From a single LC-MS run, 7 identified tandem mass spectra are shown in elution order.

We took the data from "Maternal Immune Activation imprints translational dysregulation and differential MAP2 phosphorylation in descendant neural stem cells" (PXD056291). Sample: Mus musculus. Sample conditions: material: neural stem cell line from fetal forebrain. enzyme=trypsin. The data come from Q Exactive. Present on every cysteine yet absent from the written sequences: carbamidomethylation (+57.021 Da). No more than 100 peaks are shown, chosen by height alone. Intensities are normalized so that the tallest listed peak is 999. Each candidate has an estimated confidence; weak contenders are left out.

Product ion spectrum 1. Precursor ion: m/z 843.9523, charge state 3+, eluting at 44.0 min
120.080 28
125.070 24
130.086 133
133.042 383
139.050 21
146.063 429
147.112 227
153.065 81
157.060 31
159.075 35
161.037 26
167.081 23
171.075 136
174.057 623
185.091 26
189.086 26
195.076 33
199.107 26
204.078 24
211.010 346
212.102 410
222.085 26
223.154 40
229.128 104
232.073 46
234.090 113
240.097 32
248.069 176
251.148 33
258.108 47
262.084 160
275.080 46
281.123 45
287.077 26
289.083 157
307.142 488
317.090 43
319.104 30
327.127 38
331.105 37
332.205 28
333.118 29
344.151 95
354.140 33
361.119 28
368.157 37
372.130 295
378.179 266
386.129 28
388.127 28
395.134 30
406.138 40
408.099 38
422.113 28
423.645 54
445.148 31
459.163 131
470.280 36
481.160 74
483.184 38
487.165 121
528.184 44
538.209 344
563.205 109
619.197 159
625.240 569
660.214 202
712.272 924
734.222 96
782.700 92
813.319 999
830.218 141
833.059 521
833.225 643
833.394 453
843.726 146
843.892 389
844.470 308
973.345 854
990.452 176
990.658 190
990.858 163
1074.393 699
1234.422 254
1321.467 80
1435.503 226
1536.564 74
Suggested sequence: [+42.0106]-MDPNCSCSTGGSCTCTSSCACK [99%]
Explained intensity: 65% | Observed mass: 2528.835 Da | Residues whose order the peaks leave open: P3-C5, S6-T9
Annotated peaks:
* 130.086 = y_1-NH3
* 133.042 = C(cam) immonium
* 146.063 = a_1
* 147.112 = y_1
* 159.075 = internal-TG
* 171.075 = internal-ST-H2O
* 174.057 = b_1
* 189.086 = internal-ST
* 204.078 = internal-CA-CO
* 212.102 = internal-PN
* 232.073 = internal-CA
* 234.090 = internal-CT-CO
* 248.069 = internal-CS
* 262.084 = internal-CT
* 275.080 = internal-NC
* 289.083 = b_2
* 307.142 = y_2
* 319.104 = internal-SCA
* 327.127 = internal-DPN
* 372.130 = internal-PNC
* 378.179 = y_3
* 406.138 = internal-CSTG
* 408.099 = internal-CSC
* 422.113 = internal-CTC
* 459.163 = internal-PNCS
* 538.209 = y_4
* 619.197 = internal-PNCSC
* 625.240 = y_5
* 660.214 = b_5
* 712.272 = y_6
* 813.319 = y_7
* 973.345 = y_8
* 1074.393 = y_9
* 1234.422 = y_10
* 1321.467 = y_11
* 1435.503 = y_13

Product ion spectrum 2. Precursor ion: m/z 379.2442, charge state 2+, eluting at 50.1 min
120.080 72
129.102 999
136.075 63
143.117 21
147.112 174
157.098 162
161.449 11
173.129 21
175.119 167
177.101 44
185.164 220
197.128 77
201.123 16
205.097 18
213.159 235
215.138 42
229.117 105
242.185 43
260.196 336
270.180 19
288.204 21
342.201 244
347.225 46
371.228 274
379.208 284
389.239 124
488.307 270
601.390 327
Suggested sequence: GVLVELK [99%]
Explained intensity: 80% | Observed mass: 756.474 Da | Residues whose order the peaks leave open: G1-V2
Annotated peaks:
* 129.102 = a_2
* 147.112 = y_1
* 157.098 = b_2
* 185.164 = internal-VL-CO
* 201.123 = internal-VE-CO
* 213.159 = internal-VL
* 229.117 = internal-VE
* 242.185 = a_3
* 260.196 = y_2
* 270.180 = b_3
* 342.201 = internal-LVE
* 371.228 = y_3-H2O
* 389.239 = y_3
* 488.307 = y_4
* 601.390 = y_5

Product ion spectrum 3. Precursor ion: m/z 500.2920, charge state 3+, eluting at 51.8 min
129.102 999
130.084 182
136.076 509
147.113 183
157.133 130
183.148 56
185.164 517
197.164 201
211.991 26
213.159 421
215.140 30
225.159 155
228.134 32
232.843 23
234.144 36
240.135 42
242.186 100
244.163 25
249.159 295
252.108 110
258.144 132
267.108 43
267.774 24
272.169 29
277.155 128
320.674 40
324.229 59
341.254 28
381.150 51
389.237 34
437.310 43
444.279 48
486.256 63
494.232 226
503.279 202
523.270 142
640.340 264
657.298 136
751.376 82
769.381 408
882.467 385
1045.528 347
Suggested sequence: KLVLYLEHNLEK [99%]
Explained intensity: 88% | Observed mass: 1497.854 Da | Residues whose order the peaks leave open: K1-L2, L10-E11
Annotated peaks:
* 129.102 = y_1-H2O
* 130.084 = y_1-NH3
* 136.076 = Y immonium
* 147.113 = y_1
* 185.164 = internal-LV-CO
* 213.159 = internal-LV
* 225.159 = b_2-NH3
* 228.134 = internal-NL
* 242.186 = b_2
* 249.159 = internal-LY-CO
* 252.108 = internal-HN
* 258.144 = y_2-H2O
* 267.108 = internal-EH
* 277.155 = internal-LY
* 320.674 = y_5++
* 324.229 = b_3-NH3
* 341.254 = b_3
* 381.150 = internal-EHN
* 389.237 = y_3
* 437.310 = b_4-NH3
* 486.256 = y_4-NH3
* 494.232 = internal-LEHN
* 503.279 = y_4
* 523.270 = y_8++
* 640.340 = y_5
* 751.376 = y_6-H2O
* 769.381 = y_6
* 882.467 = y_7
* 1045.528 = y_8

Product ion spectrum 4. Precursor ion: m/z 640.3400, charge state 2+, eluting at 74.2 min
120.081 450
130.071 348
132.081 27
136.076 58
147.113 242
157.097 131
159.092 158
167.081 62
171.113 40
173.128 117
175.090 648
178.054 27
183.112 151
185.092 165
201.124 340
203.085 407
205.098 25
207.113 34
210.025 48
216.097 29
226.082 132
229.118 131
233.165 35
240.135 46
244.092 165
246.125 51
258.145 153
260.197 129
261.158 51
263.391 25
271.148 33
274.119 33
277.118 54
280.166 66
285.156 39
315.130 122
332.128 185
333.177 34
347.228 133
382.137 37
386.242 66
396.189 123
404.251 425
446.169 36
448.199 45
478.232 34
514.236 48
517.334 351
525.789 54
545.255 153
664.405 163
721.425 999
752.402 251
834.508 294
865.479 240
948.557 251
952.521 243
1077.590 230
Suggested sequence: MAENLGFLGSLK [99%]
Explained intensity: 70% | Observed mass: 1278.665 Da | Residues whose order the peaks leave open: M1-A2
Annotated peaks:
* 120.081 = F immonium
* 147.113 = y_1
* 171.113 = internal-LG
* 173.128 = internal-SL-CO
* 175.090 = a_2
* 183.112 = internal-SL-H2O
* 201.124 = internal-SL
* 203.085 = b_2
* 205.098 = internal-GF
* 216.097 = internal-EN-CO
* 226.082 = internal-EN-H2O
* 233.165 = internal-FL-CO
* 240.135 = internal-LGS-H2O
* 244.092 = internal-EN
* 258.145 = internal-LGS
* 260.197 = y_2
* 261.158 = internal-FL
* 285.156 = internal-NLG
* 315.130 = internal-AEN
* 332.128 = b_3
* 347.228 = y_3
* 386.242 = y_4-H2O
* 404.251 = y_4
* 446.169 = b_4
* 517.334 = y_5
* 664.405 = y_6
* 721.425 = y_7
* 834.508 = y_8
* 948.557 = y_9
* 1077.590 = y_10

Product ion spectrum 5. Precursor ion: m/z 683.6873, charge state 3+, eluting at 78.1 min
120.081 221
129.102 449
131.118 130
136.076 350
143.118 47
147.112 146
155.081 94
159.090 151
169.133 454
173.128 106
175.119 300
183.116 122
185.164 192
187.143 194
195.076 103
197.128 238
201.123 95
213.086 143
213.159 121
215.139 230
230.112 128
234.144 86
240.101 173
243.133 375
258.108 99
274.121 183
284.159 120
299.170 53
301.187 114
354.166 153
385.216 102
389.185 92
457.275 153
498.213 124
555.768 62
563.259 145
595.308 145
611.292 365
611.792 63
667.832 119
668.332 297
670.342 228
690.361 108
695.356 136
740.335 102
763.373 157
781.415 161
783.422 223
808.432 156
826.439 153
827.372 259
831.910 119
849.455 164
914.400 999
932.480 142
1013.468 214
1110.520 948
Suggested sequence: AGAAGSLGAGLIPVSSELCYR [90%]
Explained intensity: 38% | Observed mass: 2048.040 Da | Residues whose order the peaks leave open: A1-L11, C19-Y20
Annotated peaks:
* 136.076 = Y immonium
* 175.119 = y_1
* 284.159 = internal-PVS
* 299.170 = internal-LGAG
* 498.213 = y_3
* 555.768 = y_9++
* 611.292 = y_4
* 695.356 = b_10-H2O
* 740.335 = y_5
* 808.432 = b_11-H2O
* 826.439 = b_11
* 827.372 = y_6
* 914.400 = y_7
* 1013.468 = y_8
* 1110.520 = y_9

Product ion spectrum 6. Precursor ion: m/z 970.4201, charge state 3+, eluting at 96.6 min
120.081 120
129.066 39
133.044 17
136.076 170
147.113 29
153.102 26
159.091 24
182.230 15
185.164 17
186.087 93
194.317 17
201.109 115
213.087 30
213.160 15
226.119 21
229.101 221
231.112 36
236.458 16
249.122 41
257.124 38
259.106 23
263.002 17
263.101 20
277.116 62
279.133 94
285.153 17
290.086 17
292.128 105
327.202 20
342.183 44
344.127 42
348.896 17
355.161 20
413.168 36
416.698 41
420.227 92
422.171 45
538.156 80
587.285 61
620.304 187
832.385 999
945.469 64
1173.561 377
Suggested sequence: EFYQCDFDIAGQFDPMIPDAECLK [90%]
Explained intensity: 86% | Observed mass: 2908.238 Da | Residues whose order the peaks leave open: E1-F2, Y3-D14, P15-M16, P18-D19, A20-E21, C22-L23
Annotated peaks:
* 120.081 = F immonium
* 129.066 = internal-AG
* 133.044 = C(cam) immonium
* 136.076 = Y immonium
* 147.113 = y_1
* 186.087 = internal-GQ
* 213.087 = internal-DP
* 229.101 = internal-PM
* 249.122 = a_2
* 257.124 = internal-AGQ
* 259.106 = b_2-H2O
* 263.101 = internal-DF
* 277.116 = b_2
* 292.128 = internal-YQ
* 342.183 = internal-PMI
* 344.127 = internal-DPM
* 413.168 = internal-PDAE
* 416.698 = y_7++
* 420.227 = y_3
* 422.171 = b_3-H2O
* 538.156 = internal-CDFD
* 587.285 = y_10++
* 620.304 = y_5
* 832.385 = y_7
* 945.469 = y_8
* 1173.561 = y_10

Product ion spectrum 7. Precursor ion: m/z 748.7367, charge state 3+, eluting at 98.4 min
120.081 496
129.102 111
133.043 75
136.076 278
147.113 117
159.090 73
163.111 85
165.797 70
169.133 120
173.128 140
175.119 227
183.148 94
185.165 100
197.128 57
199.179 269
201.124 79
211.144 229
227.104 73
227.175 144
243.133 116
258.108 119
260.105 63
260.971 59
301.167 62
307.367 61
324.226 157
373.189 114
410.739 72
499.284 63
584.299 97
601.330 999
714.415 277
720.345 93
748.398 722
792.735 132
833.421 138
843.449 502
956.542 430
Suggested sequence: IMQEAFLVQEVIELPVTER [90%]
Explained intensity: 63% | Observed mass: 2243.188 Da | Residues whose order the peaks leave open: I1-Q3, E4-F6, V8-V11, P15-E18
Annotated peaks:
* 120.081 = F immonium
* 169.133 = internal-PV-CO
* 173.128 = internal-VT-CO
* 175.119 = y_1
* 183.148 = internal-LP-CO
* 197.128 = internal-PV
* 201.124 = internal-VT
* 211.144 = internal-LP
* 243.133 = internal-IE
* 258.108 = internal-QE
* 260.105 = internal-MQ
* 301.167 = y_5++
* 373.189 = b_3
* 584.299 = y_5-NH3
* 601.330 = y_5
* 714.415 = y_6
* 720.345 = b_6
* 833.421 = b_7
* 843.449 = y_7
* 956.542 = y_8